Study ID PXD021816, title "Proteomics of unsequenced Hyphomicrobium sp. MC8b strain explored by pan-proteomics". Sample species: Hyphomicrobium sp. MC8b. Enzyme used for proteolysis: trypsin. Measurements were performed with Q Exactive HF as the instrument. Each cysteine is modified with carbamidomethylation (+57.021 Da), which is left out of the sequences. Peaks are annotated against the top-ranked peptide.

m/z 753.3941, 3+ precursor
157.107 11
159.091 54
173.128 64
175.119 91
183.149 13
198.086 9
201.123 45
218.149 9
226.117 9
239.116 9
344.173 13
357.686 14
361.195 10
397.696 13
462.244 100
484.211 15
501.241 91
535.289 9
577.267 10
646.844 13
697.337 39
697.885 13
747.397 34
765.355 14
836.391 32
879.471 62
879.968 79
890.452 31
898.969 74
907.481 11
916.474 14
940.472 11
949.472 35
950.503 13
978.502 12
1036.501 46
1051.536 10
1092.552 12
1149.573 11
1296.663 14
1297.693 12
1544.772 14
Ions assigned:
175.119	y1
361.195	y2
462.244	y3
577.267	y4
765.355	y6
836.391	y7
949.472	y8
1036.501	y9
1149.573	y10
879.471	y16^2
1051.536	y19^2
501.241	b4
357.686	b6^2
898.969	b17^2
157.107	y1-H2O
344.173	y2-NH3
484.211	b4-NH3
697.337	b6-NH3
397.696	b7-NH3^2
907.481	b8-NH3
978.502	b9-NH3
1092.552	b10-NH3
646.844	b12-NH3^2
890.452	b17-NH3^2
940.472	b18-H2O^2
747.397	precursor-H2O^3
173.128	int(LS-CO)
201.123	int(LS)
159.091	imm W
879.968	y16^2+i
Sequence: RTQDGRPIANLSIATSDTWR
Reliability: firm
Monoisotopic mass: 2257.1563 Da; Intensity explained: 88%; Bond coverage: 12 of 19; Protein match: Single-stranded DNA-binding protein (SAMN04488557_1131, A0A1I7N2Q4); Protein positions: 22-41